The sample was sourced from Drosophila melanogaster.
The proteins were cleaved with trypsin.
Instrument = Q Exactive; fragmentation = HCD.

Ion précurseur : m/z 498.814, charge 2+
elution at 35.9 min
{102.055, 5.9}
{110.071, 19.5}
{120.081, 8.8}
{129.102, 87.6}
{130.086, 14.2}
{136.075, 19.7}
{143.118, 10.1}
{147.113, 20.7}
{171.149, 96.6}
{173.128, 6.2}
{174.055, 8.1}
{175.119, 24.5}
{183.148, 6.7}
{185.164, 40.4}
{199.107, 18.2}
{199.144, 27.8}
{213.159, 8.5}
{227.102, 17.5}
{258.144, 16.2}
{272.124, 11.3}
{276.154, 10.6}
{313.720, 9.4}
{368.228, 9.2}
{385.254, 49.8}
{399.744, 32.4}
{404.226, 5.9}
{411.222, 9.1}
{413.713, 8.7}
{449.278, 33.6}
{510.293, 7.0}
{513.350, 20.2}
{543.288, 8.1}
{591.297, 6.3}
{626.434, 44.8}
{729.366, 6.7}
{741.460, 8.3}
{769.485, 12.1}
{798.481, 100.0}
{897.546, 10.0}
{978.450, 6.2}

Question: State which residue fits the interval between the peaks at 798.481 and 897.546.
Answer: The observed gap, 99.065, agrees with the residue mass of valine (V), 99.068.

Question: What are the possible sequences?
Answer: VVGDLKPLR (secure)

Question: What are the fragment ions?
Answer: 171.149 (a2) | 175.119 (y1) | 199.144 (b2) | 272.124 (internal VGD) | 313.720 (y5 2+) | 368.228 (y3-NH3) | 385.254 (y3) | 399.744 (y7 2+) | 449.278 (y8 2+) | 513.350 (y4) | 626.434 (y5) | 741.460 (y6) | 798.481 (y7) | 897.546 (y8)

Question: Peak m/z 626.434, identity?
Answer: The ion at m/z 626.434 is y5, corresponding to the last 5 residues (LKPLR), charge 1+.

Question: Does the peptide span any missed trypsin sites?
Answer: None were missed.

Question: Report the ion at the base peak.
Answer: m/z 798.481 = y7; the last 7 residues (GDLKPLR), charge 1+.

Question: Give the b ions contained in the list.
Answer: b2.